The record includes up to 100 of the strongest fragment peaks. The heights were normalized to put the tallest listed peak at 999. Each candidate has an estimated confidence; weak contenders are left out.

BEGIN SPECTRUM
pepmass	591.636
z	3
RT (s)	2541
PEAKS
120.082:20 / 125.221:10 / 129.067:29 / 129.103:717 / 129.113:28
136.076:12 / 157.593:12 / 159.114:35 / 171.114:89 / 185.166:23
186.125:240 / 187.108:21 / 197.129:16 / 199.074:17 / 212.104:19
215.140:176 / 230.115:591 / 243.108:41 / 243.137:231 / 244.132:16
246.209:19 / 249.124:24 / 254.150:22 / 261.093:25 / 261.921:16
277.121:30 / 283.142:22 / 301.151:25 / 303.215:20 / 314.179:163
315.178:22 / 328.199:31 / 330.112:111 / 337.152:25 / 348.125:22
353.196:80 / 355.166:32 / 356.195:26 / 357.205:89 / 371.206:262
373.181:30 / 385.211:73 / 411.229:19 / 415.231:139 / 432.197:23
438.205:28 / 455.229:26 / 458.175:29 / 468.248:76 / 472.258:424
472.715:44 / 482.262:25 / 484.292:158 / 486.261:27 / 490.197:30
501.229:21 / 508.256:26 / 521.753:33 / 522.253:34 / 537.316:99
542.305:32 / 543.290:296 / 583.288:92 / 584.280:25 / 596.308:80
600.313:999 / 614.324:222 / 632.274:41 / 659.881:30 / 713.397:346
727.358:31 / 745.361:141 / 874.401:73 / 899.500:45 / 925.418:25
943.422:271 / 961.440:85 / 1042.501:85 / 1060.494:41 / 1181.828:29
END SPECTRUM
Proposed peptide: IEAATQMESVLGAGGKPN
Estimated confidence: 99%
Competing matches: none
Bond coverage: 14 of 17 | Protein: Chromosome transmission fidelity protein 18 homolog (CHTF18, Q8WVB6) | Residues: 413-430 | Neutral mass: 1771.886 Da | Order not fixed by the main ion series: I1-E2, G15-K16, P17-N18
Assigned peaks:
129.067 int. GA
159.114 int. SV-CO
171.114 int. LG
186.125 int. GK
187.108 int. SV
212.104 y2-H2O
215.140 a2
230.115 y2
243.108 int. GAGG
243.137 b2
244.132 int. AAT
261.093 int. ME
283.142 int. ATQ-H2O
301.151 int. ATQ
314.179 b3
330.112 int. MES-H2O
348.125 int. MES
357.205 y8^2
385.211 b4
415.231 y4
432.197 int. ATQM
455.229 y5-NH3
468.248 b5-H2O
472.258 y5
486.261 b5
490.197 int. TQME
543.290 y6
583.288 y7-NH3
596.308 b6-H2O
600.313 y7
614.324 b6
713.397 y8
727.358 b7-H2O
745.361 b7
874.401 b8
899.500 y10
943.422 b9-H2O
961.440 b9
1042.501 b10-H2O
1060.494 b10

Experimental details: This sample is of Homo sapiens origin. For these spectra the fragmentation method was HCD.